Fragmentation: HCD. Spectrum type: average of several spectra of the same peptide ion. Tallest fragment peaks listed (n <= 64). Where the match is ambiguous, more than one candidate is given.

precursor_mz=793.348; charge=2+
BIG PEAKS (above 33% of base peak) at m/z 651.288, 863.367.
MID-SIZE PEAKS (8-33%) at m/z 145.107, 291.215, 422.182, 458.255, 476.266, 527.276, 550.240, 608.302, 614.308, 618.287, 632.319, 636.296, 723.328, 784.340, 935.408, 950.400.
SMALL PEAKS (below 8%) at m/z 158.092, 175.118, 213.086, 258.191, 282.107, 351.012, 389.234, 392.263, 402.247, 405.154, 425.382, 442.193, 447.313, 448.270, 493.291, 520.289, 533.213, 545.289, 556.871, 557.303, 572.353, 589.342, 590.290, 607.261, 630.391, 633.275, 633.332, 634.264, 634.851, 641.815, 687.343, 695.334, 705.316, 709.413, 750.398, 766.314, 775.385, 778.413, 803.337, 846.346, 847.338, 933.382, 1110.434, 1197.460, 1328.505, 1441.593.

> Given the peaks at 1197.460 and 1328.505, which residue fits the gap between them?
That is a gap of 131.045, so it matches methionine (M) (residue mass 131.040).

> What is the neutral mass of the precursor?
1584.681 Da; that is (m/z − 1.00728) times 2.

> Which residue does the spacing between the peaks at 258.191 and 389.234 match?
The difference is 131.043, which corresponds to methionine (M), residue mass 131.040.

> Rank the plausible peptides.
(itraq4)-IMSC(cam)SPDTQC(cam)SR
Confidence in the match: 99%
Lower-ranked matches: none found

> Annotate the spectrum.
y1 = 175.118, y3 = 422.182, y4 = 550.240, y5 = 651.288, y6 = 766.314, y7 = 863.367, y8 = 950.400, y9 = 1110.434, y10 = 1197.460, y11 = 1328.505, b1 = 258.191, b2 = 389.234, b3 = 476.266, b4 = 636.296, b5 = 723.328, b7 = 935.408, y1-NH3 = 158.092, y3-NH3 = 405.154, y4-NH3 = 533.213, y5-H2O = 633.275, y5-NH3 = 634.264, y7-NH3 = 846.346, b3-H2O = 458.255, b4-H2O = 618.287, b5-H2O = 705.316, a3 = 448.270, a4 = 608.302, a5 = 695.334, p-H2O++ = 784.340, PD internal = 213.086, PDTQ internal = 442.193, cleaved tag = 145.107, y7-NH3 isotope = 847.338

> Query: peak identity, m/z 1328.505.
Peak at m/z 1328.505, assigned y11: the last 11 residues (MSCSPDTQCSR), charge 1+.

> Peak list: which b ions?
b1, b2, b3, b4, b5 and b7.

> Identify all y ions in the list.
y1, y3, y4, y5, y6, y7, y8, y9, y10 and y11.